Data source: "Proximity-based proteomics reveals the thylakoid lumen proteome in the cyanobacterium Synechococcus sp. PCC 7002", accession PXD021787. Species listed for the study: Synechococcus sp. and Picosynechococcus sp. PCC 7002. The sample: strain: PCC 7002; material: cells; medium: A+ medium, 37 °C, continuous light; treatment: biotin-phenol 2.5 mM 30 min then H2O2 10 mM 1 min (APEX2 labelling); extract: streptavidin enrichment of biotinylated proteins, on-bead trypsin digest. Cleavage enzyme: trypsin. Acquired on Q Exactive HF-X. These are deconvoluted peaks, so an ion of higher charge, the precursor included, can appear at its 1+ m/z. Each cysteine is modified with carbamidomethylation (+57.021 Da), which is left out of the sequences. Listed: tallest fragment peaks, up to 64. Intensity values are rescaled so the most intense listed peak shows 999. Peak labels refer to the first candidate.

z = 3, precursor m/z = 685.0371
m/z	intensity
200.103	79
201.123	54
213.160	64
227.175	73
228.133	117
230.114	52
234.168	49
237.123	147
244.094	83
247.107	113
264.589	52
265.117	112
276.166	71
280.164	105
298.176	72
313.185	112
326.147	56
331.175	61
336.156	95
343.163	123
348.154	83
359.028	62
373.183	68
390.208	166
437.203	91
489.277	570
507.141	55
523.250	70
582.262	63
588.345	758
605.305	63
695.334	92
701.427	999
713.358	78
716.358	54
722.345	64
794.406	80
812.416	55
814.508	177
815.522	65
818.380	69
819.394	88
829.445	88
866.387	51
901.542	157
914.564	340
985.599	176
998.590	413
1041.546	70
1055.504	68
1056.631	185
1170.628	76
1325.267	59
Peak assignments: 201.123 int SI; 213.160 int IV; 227.175 int IL; 228.133 int VAG; 237.123 a2; 244.094 int AGD; 247.107 b2-H2O; 265.117 b2; 276.166 y2; 280.164 int PSI-H2O; 298.176 int PSI; 313.185 int VVN; 336.156 int TYA; 348.154 b3-H2O; 373.183 y3-NH3; 390.208 y3; 437.203 int TTYA; 489.277 y4; 588.345 y5; 695.334 b6-H2O; 701.427 y6; 794.406 b7-H2O; 812.416 b7; 814.508 y7; 901.542 y8; 998.590 y9; 1055.504 b10
Candidate peptides:
* YTTYAIVAGDPSILVVNTR: 0.99
Formula: C93H149N23O29 | Explained intensity: 69% | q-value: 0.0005 | Protein: Phycobiliprotein ApcE (apcE, O68973) | Protein positions: 158-176 | Observed mass: 2052.089 Da